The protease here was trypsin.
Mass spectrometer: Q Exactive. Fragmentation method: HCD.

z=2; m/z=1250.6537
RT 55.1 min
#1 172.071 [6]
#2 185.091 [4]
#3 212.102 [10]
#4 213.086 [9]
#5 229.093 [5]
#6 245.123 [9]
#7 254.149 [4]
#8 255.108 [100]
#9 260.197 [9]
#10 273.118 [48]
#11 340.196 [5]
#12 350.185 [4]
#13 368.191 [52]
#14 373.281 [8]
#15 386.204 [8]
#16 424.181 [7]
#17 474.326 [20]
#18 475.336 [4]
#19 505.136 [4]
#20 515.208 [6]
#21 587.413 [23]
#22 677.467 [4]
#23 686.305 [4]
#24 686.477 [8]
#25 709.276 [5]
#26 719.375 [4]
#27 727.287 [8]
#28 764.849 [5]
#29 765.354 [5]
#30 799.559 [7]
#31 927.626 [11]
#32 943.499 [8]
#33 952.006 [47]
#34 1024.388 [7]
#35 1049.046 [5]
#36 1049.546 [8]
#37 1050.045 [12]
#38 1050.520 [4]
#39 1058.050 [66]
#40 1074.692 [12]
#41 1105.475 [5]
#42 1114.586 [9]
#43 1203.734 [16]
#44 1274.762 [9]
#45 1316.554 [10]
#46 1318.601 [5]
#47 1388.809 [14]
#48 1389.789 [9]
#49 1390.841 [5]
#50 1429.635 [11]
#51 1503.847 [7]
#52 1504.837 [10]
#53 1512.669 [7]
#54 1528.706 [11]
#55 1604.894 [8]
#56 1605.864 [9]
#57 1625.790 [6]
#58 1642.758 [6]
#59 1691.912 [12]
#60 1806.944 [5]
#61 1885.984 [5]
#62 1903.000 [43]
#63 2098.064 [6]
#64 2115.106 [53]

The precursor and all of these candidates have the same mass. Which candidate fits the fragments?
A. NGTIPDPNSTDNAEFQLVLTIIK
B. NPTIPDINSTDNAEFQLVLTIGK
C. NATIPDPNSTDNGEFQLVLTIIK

A = NGTIPDPNSTDNAEFQLVLTIIK. b and y ions that find a matching peak: 22 for A, 1 for B and 9 for C.

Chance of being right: 0.99
Peaks accounted for:
* 260.197 = y2 +IK
* 373.281 = y3 +I
* 474.326 = y4 +T
* 587.413 = y5 +L
* 686.477 = y6 +V
* 799.559 = y7 +L
* 927.626 = y8 +Q
* 1074.692 = y9 +F
* 1203.734 = y10 +E
* 1274.762 = y11 +A
* 1388.809 = y12 +N
* 1503.847 = y13 +D
* 1604.894 = y14 +T
* 1691.912 = y15 +S
* 1903.000 = y17 +PN
* 952.006 = y17^2
* 2115.106 = y19 +PD
* 1058.050 = y19^2
* 1114.586 = y20^2 +I
* 172.071 = b2 +NG
* 273.118 = b3 +T
* 386.204 = b4 +I
* 1885.984 = y17-NH3
* 943.499 = y17-NH3^2
* 2098.064 = y19-NH3
* 1049.046 = y19-H2O^2
* 1049.546 = y19-NH3^2
* 255.108 = b3-H2O
* 368.191 = b4-H2O
* 245.123 = a3
* 185.091 = int PD-CO
* 212.102 = int PN
* 213.086 = int PD
* 424.181 = int PDPN
* 515.208 = int PNSTD
* 1050.045 = y19-NH3^2 M+1